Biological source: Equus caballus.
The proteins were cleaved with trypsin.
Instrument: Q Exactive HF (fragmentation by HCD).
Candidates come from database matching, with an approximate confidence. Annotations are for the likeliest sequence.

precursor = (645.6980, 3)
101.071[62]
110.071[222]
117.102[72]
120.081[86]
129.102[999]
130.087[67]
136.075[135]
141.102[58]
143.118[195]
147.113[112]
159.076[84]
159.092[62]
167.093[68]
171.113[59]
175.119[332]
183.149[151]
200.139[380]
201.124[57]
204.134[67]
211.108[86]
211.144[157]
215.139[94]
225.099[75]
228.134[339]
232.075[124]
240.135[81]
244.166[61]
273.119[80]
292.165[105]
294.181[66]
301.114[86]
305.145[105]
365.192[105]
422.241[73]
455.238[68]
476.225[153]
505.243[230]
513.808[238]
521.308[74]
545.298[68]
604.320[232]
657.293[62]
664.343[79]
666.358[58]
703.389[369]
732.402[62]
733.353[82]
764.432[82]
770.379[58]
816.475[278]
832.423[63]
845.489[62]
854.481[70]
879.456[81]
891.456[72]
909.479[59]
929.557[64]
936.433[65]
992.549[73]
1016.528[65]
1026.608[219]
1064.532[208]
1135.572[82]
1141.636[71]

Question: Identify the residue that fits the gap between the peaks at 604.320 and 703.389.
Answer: Observed 99.069, residue mass 99.068, matched to valine (V).

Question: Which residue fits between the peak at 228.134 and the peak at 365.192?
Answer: The residue mass of histidine (H) is 137.059, which matches the gap of 137.058.

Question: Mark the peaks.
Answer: 200.14 a2, 703.39 y5, 228.13 b2, 175.12 y1, 816.48 y6, 513.81 y8^2, 604.32 y4, 110.07 imm. H, 1026.61 y8, 211.14 int(PL), 476.23 y3, 183.15 int(PL-28), 365.19 b3, 215.14 int(TL), 211.11 b2-17, 273.12 y2-17, 225.10 int(HS), 1141.64 y9, 854.48 y14^2, 455.24 b8^2, 929.56 y7, 101.07 imm. Q, 159.09 imm. W, 909.48 b8, 666.36 b6

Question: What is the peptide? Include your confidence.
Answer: VQHSTLKDPLIVKWDR, very high, 99%